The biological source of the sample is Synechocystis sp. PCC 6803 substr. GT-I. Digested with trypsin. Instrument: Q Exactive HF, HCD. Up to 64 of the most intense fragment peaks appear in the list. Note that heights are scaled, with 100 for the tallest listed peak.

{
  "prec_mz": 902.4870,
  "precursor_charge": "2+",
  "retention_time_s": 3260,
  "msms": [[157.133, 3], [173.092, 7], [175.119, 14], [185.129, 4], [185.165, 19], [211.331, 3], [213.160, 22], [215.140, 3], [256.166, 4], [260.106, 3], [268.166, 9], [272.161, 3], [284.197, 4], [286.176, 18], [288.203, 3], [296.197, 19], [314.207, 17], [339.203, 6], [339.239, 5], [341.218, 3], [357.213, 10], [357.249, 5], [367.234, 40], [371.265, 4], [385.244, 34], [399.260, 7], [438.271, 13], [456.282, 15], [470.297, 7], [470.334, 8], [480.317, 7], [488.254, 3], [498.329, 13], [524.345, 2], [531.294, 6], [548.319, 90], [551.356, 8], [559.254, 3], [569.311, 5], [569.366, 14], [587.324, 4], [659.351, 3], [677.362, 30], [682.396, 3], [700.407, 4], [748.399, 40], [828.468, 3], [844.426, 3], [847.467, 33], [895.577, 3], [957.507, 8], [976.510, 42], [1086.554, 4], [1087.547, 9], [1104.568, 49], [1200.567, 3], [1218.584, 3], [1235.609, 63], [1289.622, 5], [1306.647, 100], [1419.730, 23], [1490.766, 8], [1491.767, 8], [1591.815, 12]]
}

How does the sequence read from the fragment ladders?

Converting the precursor at m/z 902.4870 (2+) to neutral mass gives 1802.959 Da.

y series, reading in from the C-terminus, initial value water plus a proton (19.018):
y1 175.119: +156.101 = R
y2 288.203: +113.084 = L/I
y4 548.319: +260.116 = tentatively L/I + M(+15.99), or P + Y, order unknown
y5 677.362: +129.043 = E
y6 748.399: +71.037 = A
y7 847.467: +99.068 = V
y8 976.510: +129.043 = E
y9 1104.568: +128.058 = Q
y10 1235.609: +131.041 = M
y11 1306.647: +71.038 = A
y12 1419.730: +113.083 = L/I
y13 1490.766: +71.036 = A
y14 1591.815: +101.049 = T
From the last y ion up to MH+: 212.15 = tentatively L/I + V, order unknown

b series read N-terminus first; origin at a proton (1.007):
b2 213.160: +212.153 = tentatively L/I + V, order unknown
b3 314.207: +101.047 = T
b4 385.244: +71.037 = A
b5 498.329: +113.085 = L/I
b6 569.366: +71.037 = A
b7 700.407: +131.041 = M
b8 828.468: +128.061 = Q
b9 957.507: +129.039 = E

The steps fix <212.153>TALAMQEVAE<260.116>LR, where a mass stands for residues that they leave open. I and L are not distinguished.

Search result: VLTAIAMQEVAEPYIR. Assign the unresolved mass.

The gap of 212.153 is VL, calculated 212.152.
The gap of 260.116 is PY, calculated 260.116.
The peptide's calculated mass is 1802.960 Da.

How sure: near certain, 99%
Peak assignments: 175.119 (y1), 288.203 (y2), 548.319 (y4), 677.362 (y5), 748.399 (y6), 847.467 (y7), 976.510 (y8), 1104.568 (y9), 1235.609 (y10), 1306.647 (y11), 1419.730 (y12), 1490.766 (y13), 1591.815 (y14), 213.160 (b2), 314.207 (b3), 385.244 (b4), 498.329 (b5), 569.366 (b6), 700.407 (b7), 828.468 (b8), 957.507 (b9), 531.294 (y4-NH3), 659.351 (y5-H2O), 1086.554 (y9-H2O), 1087.547 (y9-NH3), 1218.584 (y10-NH3), 1289.622 (y11-NH3), 296.197 (b3-H2O), 367.234 (b4-H2O), 480.317 (b5-H2O), 551.356 (b6-H2O), 682.396 (b7-H2O), 185.165 (a2), 357.249 (a4), 470.334 (a5), 157.133 (int(AI-CO)), 173.092 (int(TA)), 185.129 (int(AI)), 215.140 (int(LT)), 256.166 (int(AIA)), 260.106 (int(MQ)), 268.166 (int(LTA-H2O)), 286.176 (int(LTA)), 357.213 (int(TAIA)), 399.260 (int(LTAI)), 1491.767 (y13 isotope)